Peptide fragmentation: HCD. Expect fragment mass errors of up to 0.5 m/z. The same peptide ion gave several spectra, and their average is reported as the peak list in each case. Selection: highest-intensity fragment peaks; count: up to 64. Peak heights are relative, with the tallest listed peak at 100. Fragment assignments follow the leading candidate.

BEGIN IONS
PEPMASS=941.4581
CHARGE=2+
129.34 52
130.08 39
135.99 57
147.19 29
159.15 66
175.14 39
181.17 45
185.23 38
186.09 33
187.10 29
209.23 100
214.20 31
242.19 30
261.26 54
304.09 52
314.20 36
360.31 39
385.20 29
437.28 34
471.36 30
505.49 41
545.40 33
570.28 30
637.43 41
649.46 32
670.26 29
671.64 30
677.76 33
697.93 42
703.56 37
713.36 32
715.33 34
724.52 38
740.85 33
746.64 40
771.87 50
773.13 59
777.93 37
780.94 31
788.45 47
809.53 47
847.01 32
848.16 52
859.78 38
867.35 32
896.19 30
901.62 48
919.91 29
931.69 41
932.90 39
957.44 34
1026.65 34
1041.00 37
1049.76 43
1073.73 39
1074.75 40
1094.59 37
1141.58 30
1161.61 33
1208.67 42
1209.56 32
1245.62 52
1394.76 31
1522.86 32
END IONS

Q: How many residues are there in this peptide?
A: 17 residues long.

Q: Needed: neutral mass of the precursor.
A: In daltons, 1880.902, from (m/z − 1.00728) × 2.

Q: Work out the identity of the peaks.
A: {"y1": 147.19, "y2": 261.26, "y3": 360.31, "y6": 788.45, "y7": 901.62, "y9": 1073.73, "y11": 1245.62, "y14 2+": 780.94, "b2": 209.23, "b4": 437.28, "b6": 637.43, "b8": 809.53, "b11": 1094.59, "b12": 1208.67, "b13": 1394.76, "b14": 1522.86, "y4-NH3": 471.36, "a2": 181.17, "W immonium": 159.15, "b12 isotope": 1209.56}

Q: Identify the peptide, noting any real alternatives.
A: HALDSLGDGDINWQVNK
How sure: very high, 99%